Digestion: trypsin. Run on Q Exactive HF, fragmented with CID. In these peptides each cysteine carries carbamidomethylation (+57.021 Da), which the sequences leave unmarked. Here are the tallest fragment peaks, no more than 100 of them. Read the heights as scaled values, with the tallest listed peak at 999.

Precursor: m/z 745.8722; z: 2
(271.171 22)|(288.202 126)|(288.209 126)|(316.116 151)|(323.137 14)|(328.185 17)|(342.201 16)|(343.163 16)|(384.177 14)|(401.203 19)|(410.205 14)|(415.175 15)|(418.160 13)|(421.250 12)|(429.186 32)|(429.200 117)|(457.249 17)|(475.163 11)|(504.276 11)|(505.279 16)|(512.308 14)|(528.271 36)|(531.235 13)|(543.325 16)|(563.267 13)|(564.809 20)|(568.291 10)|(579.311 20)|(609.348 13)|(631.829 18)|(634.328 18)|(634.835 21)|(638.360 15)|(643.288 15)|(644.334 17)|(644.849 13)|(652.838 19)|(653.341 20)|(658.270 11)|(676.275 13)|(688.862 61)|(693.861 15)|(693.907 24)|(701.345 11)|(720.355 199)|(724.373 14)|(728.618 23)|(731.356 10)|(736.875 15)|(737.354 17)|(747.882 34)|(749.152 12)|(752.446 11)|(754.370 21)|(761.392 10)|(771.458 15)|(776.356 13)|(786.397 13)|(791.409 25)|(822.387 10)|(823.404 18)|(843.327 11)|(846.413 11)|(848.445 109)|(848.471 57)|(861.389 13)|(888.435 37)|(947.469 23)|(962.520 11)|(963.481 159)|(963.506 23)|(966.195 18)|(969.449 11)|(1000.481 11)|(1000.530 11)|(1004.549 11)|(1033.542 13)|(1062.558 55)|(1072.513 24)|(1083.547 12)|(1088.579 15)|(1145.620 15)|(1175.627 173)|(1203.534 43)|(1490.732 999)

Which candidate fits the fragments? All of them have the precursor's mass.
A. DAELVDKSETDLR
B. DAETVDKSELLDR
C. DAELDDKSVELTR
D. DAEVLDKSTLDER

Candidate A, DAELVDKSETDLR. Matched b and y ions stand at 13 for A, 3 for B, 5 for C and 9 for D.

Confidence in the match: secure
Annotated peaks:
288.20 → y2
316.12 → b3
328.19 → internal-LVD
342.20 → internal-ELV
401.20 → a4
429.20 → b4
504.28 → y4
528.27 → b5
579.31 → y10-H2O(2+)
643.29 → b6
644.33 → y11-NH3(2+)
652.84 → y11(2+)
653.34 → y11(2+) iso1
720.36 → y6
736.88 → parent-H2O(2+)
737.35 → parent-NH3(2+)
754.37 → b7-NH3
848.45 → y7
963.48 → y8
969.45 → b9-H2O
1062.56 → y9
1175.63 → y10
1203.53 → b11
1490.73 → parent